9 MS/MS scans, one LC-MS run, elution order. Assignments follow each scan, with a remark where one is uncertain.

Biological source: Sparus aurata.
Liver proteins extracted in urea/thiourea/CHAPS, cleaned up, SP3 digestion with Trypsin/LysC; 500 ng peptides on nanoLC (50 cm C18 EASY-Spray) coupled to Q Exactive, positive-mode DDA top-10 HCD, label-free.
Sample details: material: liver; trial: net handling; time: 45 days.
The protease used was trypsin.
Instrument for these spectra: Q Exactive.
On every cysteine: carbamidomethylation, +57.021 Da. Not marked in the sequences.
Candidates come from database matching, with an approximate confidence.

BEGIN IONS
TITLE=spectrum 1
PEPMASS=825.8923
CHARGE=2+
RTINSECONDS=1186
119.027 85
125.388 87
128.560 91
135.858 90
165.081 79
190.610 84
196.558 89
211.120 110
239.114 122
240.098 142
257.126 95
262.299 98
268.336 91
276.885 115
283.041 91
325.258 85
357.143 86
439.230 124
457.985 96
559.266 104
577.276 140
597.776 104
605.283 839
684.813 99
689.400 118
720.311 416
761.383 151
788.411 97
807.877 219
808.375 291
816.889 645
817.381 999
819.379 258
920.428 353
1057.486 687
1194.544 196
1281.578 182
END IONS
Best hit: QQLSHHTVN[Deamidated]GCNVR
Probability correct: 99%
Elemental formula: C66H107N25O23S
Precursor error: +0.5 ppm
Explained intensity: 68%
Peak annotations: 239.11: b2-H2O, 240.10: b2-NH3, 257.13: b2, 439.23: b4-H2O, 577.28: b5-NH3, 597.78: y10++, 605.28: y5, 720.31: y6, 816.89: p-H2O++, 817.38: p-NH3++, 819.38: y7, 920.43: y8, 1057.49: y9, 1194.54: y10, 1281.58: y11

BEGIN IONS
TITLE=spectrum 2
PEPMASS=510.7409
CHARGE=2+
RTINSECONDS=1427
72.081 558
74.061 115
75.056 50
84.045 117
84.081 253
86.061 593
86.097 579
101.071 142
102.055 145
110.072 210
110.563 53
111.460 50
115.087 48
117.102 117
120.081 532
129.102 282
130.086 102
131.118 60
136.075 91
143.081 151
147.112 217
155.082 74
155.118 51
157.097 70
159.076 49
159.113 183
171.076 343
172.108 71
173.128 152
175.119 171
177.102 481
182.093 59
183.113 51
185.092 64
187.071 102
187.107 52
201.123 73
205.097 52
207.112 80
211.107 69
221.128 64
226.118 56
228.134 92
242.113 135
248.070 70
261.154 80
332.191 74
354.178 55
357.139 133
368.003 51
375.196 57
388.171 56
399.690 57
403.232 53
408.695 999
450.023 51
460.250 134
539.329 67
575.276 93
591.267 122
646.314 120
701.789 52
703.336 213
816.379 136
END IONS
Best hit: GFP[Oxidation]GADGAAGGK
Probability correct: 90%
Elemental formula: C43H65N13O16
Precursor error: +0.0 ppm
Explained intensity: 43%
Peak annotations: 84.08: immonium K-NH3, 120.08: immonium F, 129.10: y1-H2O, 130.09: y1-NH3, 147.11: y1, 177.10: a2, 187.11: y2-NH3, 205.10: b2, 242.11: internal-P[Oxidation]GA, 261.15: y3, 332.19: y4, 357.14: internal-P[Oxidation]GAD, 399.69: y10-H2O++, 403.23: y5, 408.70: y10++, 460.25: y6, 575.28: y7, 646.31: y8, 703.34: y9, 816.38: y10

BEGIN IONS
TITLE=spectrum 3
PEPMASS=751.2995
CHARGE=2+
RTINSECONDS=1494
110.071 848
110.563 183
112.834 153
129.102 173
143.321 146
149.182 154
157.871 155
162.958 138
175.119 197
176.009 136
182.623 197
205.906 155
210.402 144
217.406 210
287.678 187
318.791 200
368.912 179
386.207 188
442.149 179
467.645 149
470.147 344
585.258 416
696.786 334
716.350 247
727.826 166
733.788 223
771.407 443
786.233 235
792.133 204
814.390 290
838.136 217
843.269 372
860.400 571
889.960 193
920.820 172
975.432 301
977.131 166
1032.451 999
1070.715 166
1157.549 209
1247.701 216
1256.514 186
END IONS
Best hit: [Formyl]-SGCHGDSGGPLNCR
Probability correct: 75%
Peak annotations: 110.07: immonium H, 175.12: y1, 442.15: a4, 470.15: b4, 585.26: y11++, 716.35: y6, 843.27: b9, 860.40: y8, 975.43: y9, 1032.45: y10

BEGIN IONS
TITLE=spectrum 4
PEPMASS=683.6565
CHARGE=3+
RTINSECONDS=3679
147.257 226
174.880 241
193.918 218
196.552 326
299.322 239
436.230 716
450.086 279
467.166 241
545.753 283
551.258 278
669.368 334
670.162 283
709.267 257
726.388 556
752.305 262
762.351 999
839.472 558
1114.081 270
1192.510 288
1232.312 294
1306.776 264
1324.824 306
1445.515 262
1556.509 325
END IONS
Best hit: IRGDNLGLSSCNPNDGFGR
Probability correct: 90%
Elemental formula: C83H133N29O30S
Precursor error: -0.8 ppm
Explained intensity: 41%
Peptide ends: one end was not made by the enzyme
Peak annotations: 436.23: y4, 551.26: y5, 669.37: b6, 726.39: b7, 762.35: y7, 839.47: b8

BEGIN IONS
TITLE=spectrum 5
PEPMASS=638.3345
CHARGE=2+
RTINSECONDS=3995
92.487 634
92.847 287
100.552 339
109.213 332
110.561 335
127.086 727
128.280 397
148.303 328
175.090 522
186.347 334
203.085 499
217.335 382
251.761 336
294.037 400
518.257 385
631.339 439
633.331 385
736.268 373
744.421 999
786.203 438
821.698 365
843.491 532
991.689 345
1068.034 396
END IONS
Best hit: AMTEVLLQN[Deamidated]GAK
Probability correct: 85%
Elemental formula: C54H94N14O19S
Precursor error: +0.3 ppm
Explained intensity: 32%
Peak annotations: 175.09: a2, 203.09: b2, 518.26: y5, 631.34: y6, 744.42: y7, 843.49: y8

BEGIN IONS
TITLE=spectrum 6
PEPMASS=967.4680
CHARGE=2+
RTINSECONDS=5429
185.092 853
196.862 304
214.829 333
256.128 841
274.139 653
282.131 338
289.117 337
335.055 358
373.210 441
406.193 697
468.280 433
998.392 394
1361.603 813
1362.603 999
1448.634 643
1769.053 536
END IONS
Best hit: TTAVLSPCGTYYTLN[Deamidated]GSK
Probability correct: 75%
Peak annotations: 185.09: b2-H2O, 256.13: b3-H2O, 274.14: b3, 373.21: b4, 406.19: y4, 468.28: b5-H2O, 1361.60: y12, 1362.60: y12 isotope, 1448.63: y13

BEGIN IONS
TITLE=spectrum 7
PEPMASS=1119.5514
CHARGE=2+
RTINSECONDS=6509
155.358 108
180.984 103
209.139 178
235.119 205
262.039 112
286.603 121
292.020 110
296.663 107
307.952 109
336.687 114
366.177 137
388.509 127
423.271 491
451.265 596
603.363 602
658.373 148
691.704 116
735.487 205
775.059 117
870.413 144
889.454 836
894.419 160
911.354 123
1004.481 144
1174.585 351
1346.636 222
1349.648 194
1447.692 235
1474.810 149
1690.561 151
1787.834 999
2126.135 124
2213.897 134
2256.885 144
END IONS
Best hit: ITVHPGWTGDLGN[Deamidated]GNDIAIMR
Probability correct: 90%
Elemental formula: C97H152N28O31S
Precursor error: -0.7 ppm
Explained intensity: 64%
Peak annotations: 235.12: internal-HP, 423.27: a4, 451.27: b4, 603.36: y5, 889.45: y8, 894.42: y17++, 1004.48: y9, 1174.59: y11, 1346.64: y13, 1349.65: b13, 1447.69: y14, 1787.83: y17

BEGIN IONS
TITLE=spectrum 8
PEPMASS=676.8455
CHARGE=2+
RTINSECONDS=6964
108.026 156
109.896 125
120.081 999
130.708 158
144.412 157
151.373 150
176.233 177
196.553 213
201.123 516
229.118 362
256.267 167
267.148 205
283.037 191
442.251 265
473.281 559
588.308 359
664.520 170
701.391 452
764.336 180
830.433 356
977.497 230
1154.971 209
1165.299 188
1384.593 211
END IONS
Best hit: EVFFELN[Deamidated]GQLR
Probability correct: 99%
Elemental formula: C62H93N15O19
Precursor error: -0.6 ppm
Explained intensity: 57%
Peak annotations: 120.08: immonium F, 201.12: a2, 229.12: b2, 473.28: y4, 588.31: y5, 701.39: y6, 830.43: y7, 977.50: y8

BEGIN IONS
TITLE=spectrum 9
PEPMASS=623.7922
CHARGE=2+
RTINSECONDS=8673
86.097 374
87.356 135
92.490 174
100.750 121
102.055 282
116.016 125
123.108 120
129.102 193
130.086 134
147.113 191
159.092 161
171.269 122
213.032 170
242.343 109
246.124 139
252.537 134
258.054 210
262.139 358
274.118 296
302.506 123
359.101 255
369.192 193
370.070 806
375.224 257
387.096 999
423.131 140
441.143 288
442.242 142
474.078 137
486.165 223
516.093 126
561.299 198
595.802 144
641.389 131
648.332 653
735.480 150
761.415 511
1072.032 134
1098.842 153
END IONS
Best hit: CN[Ammonia-loss]EVISWLDK
Probability correct: 75%
Peak annotations: 86.10: immonium L/I, 102.06: immonium E, 129.10: y1-H2O, 130.09: y1-NH3, 147.11: y1, 159.09: immonium W, 246.12: internal-SW-CO, 258.05: b2, 262.14: y2, 274.12: internal-SW, 359.10: a3, 370.07: b3-NH3, 375.22: y3, 387.10: b3, 486.17: b4, 561.30: y4, 648.33: y5, 761.42: y6